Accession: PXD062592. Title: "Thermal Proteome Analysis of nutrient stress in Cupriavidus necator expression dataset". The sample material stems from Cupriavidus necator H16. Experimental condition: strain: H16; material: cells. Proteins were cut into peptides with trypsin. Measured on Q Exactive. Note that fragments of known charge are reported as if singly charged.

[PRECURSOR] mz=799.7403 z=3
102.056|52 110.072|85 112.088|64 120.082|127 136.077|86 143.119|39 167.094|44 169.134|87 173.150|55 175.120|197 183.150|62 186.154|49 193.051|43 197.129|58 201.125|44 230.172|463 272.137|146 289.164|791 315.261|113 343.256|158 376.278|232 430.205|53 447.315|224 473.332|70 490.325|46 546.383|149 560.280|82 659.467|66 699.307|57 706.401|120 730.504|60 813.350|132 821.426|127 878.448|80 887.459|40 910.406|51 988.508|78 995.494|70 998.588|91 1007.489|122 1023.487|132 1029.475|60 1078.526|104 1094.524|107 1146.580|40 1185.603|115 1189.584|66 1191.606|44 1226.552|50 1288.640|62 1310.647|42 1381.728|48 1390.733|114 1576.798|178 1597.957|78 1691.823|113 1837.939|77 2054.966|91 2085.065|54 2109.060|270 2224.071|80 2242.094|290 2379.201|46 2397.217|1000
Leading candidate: unknown
Measured neutral mass: 2396.199 Da